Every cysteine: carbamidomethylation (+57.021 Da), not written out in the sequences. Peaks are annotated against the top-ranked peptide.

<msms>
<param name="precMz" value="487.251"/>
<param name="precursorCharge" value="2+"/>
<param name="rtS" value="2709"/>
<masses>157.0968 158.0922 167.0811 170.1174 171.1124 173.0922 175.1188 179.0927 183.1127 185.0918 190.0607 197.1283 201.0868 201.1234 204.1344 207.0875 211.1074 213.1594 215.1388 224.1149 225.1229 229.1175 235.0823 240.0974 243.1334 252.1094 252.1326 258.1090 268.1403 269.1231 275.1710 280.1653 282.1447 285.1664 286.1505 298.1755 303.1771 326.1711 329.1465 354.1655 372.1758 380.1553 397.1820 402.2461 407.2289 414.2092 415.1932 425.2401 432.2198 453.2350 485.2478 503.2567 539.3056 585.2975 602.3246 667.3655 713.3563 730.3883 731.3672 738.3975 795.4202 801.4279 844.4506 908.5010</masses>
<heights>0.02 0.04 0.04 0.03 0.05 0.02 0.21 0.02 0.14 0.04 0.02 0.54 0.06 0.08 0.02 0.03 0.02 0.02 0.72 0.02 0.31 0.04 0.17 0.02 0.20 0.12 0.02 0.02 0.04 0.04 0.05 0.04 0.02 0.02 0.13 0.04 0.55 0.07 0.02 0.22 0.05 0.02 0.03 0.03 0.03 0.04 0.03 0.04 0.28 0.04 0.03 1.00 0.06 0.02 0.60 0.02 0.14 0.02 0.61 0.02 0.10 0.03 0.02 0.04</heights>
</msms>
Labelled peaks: 158.0922 = y1-NH3, 171.1124 = internal VA, 173.0922 = internal AE-CO, 175.1188 = y1, 201.0868 = internal AE, 201.1234 = internal EV-CO, 211.1074 = internal EV-H2O, 215.1388 = a2, 225.1229 = b2-H2O, 229.1175 = internal EV, 240.0974 = internal EQ-H2O, 243.1334 = b2, 252.1326 = y4++, 258.1090 = internal EQ, 285.1664 = y2-H2O, 286.1505 = y2-NH3, 303.1771 = y2, 329.1465 = internal AEQ, 354.1655 = b3-H2O, 372.1758 = b3, 414.2092 = y3-H2O, 415.1932 = y3-NH3, 432.2198 = y3, 453.2350 = b4-H2O, 485.2478 = y4-H2O, 503.2567 = y4, 585.2975 = y5-NH3, 602.3246 = y5, 713.3563 = y6-H2O, 731.3672 = y6, 844.4506 = y7
Candidate peptides:
- ELEVAEQR | 0.99
Formula: C40H68N12O16
Calculated monoisotopic mass: 972.4876 Da
Explained intensity: 74%
Backbone bonds with an ion: 7 of 7
Taxon: Ruegeria pomeroyi
Order not fixed by the main ion series: none
Probable second peptide in the scan: NHPSLIGAQHQVR, 3+, precursor 486.26. Ions: 252.1094 = b2, 402.2461 = y3, 539.3056 = y4, 667.3655 = y5, 738.3975 = y6, 795.4202 = y7, 908.5010 = y8

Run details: The study's record names Alteromonas macleodii and Ruegeria pomeroyi DSS-3. The sample: strain: DSS-3; material: cells; medium: acetate. Protease used: trypsin. Mass spectrometer: Orbitrap Fusion.